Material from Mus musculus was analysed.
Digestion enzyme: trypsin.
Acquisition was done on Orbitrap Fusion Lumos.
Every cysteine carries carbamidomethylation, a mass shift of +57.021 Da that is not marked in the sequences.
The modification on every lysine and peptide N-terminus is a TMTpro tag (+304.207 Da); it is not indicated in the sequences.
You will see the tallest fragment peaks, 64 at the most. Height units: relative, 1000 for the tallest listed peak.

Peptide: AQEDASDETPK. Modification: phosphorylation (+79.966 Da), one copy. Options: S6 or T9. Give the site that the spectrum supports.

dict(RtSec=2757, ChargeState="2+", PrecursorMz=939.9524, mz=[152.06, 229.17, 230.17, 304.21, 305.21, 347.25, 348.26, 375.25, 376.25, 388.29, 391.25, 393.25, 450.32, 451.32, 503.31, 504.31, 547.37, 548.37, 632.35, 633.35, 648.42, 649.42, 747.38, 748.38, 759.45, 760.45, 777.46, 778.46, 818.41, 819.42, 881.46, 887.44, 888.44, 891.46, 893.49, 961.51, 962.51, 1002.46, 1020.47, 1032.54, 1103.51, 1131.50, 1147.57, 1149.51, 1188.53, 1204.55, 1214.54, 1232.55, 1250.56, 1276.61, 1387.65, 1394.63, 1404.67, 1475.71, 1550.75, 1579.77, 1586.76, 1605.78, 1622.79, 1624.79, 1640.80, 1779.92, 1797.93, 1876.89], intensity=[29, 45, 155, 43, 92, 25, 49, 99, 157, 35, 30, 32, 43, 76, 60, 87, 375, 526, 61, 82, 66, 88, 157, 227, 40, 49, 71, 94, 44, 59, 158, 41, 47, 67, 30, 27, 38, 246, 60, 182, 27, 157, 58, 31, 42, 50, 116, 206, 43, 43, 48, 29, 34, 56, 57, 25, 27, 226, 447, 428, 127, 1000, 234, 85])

The site turns out to be S6: AQEDAS(ph)DETPK. When tested against y3 at 649.42, y4 at 778.46 and y5 at 893.49, the placement at S6 holds and the placement at T9 does not.

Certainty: secure, 99%
Peak assignments:
451.32 → y1
548.37 → y2
649.42 → y3
778.46 → y4
893.49 → y5
376.25 → b1
504.31 → b2
633.35 → b3
748.38 → b4
819.42 → b5
760.45 → y4-H2O
962.51 → y6-H3PO4
888.44 → b6-H3PO4
348.26 → a1
305.21 → cleaved tag